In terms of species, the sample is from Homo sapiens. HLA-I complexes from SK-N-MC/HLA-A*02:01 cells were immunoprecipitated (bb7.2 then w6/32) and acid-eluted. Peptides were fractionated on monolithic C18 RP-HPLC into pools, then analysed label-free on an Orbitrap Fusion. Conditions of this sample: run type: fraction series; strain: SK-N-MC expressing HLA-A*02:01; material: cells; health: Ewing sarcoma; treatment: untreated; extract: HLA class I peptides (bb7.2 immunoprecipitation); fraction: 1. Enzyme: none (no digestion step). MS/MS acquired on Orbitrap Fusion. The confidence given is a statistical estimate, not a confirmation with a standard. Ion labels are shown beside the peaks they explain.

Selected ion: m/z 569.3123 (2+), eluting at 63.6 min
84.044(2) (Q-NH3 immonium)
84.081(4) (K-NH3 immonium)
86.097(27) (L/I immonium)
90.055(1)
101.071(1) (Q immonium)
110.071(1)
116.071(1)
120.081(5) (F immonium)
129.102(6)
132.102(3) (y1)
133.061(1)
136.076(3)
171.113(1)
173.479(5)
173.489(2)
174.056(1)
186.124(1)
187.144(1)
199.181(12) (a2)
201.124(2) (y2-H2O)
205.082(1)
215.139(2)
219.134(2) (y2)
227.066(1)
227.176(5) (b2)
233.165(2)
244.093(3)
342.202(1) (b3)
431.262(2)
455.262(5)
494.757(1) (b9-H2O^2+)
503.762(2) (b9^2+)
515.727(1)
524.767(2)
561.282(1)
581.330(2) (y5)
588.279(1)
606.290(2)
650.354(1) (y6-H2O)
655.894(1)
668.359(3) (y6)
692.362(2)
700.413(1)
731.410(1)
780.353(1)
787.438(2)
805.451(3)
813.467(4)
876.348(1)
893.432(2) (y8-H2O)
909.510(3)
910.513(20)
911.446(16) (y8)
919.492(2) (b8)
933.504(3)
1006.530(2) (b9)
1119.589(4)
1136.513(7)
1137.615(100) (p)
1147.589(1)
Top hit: LLDQSKFSSL - 0.99
Monoisotopic mass: 1136.6077 Da | Precursor error: +2.0 ppm | Intensity explained: 65% | Bonds covered: 6 of 9 | Source protein: E3 SUMO-protein ligase ZNF451 (ZNF451, Q9Y4E5) | Precursor neutral mass: 1136.610 Da | Order not fixed by the main ion series: K6-S8